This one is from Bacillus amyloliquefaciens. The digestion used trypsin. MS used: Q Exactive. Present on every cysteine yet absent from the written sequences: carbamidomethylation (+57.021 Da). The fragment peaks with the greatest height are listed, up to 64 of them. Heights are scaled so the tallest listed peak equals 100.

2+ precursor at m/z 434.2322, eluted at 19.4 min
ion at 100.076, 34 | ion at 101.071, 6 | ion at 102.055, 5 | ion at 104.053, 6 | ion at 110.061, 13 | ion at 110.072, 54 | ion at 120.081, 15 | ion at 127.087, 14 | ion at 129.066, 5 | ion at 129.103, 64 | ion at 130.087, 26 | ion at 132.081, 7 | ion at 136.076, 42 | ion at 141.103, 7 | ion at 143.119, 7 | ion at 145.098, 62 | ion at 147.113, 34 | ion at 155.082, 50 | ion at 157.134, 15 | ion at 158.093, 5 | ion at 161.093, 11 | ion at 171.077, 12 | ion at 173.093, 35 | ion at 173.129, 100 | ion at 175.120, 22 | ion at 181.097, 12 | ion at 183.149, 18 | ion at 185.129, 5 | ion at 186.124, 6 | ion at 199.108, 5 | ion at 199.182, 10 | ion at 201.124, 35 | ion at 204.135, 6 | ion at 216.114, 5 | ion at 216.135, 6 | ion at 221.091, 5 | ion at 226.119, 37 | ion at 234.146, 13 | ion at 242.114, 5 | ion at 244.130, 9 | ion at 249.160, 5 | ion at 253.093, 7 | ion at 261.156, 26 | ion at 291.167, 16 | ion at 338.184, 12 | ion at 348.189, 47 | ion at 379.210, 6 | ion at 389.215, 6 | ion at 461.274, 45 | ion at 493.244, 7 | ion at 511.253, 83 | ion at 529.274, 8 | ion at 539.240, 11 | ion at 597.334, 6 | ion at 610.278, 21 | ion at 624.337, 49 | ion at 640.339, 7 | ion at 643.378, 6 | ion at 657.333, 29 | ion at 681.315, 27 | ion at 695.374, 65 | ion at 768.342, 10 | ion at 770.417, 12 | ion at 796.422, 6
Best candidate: ATALYGGSK
Confidence: 0.99
Formula: C38H62N10O13 | Explained intensity: 50% | Cleavages seen: 8 of 8 | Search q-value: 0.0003 | Neutral mass: 866.450 Da | Order not shown by the fragments: none
Peak identities: 129.103 [y1-H2O], 130.087 [y1-NH3], 136.076 [imm(Y)], 145.098 [a2], 147.113 [y1], 155.082 [b2-H2O], 157.134 [AL-CO internal], 173.093 [b2], 185.129 [AL internal], 216.135 [a3], 221.091 [YG internal], 226.119 [b3-H2O], 234.146 [y2], 244.130 [b3], 291.167 [y3], 348.189 [y4], 493.244 [y5-H2O], 511.253 [y5], 624.337 [y6], 695.374 [y7], 796.422 [y8]
Likely also present: TSAACGFR [z=2] - 175.120 [y1], 379.210 [y3], 539.240 [y4], 610.278 [y5], 681.315 [y6]